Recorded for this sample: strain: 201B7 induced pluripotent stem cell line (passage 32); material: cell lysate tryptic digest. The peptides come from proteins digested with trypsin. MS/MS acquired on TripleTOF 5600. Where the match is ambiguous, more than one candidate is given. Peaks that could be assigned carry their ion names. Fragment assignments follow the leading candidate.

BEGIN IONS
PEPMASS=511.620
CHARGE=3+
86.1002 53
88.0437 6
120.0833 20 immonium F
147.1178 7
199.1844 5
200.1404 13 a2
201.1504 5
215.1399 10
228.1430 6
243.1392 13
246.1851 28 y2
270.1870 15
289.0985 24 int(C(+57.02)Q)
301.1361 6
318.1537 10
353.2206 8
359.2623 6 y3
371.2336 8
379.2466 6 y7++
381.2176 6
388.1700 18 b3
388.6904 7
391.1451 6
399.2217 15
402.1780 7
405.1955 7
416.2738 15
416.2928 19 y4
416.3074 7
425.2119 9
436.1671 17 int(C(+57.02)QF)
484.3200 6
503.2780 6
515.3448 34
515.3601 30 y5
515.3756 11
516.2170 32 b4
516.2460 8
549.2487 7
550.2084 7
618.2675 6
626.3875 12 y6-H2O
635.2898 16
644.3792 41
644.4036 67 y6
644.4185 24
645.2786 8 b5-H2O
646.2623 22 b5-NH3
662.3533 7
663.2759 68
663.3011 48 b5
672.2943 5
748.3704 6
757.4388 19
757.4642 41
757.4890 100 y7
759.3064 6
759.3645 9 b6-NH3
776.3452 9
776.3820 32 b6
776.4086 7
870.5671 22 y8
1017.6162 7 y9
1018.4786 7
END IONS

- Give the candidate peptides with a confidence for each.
  * NIC(+57.02)QFLLEVGIVK [confident]

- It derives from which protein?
  Eukaryotic translation initiation factor 1b (EIF1B, O60739), residues 92 to 104.

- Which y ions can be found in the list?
  y2, y3, y4, y5, y6, y7, y8 and y9.

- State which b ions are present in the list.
  b3, b4, b5 and b6.

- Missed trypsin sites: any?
  None present.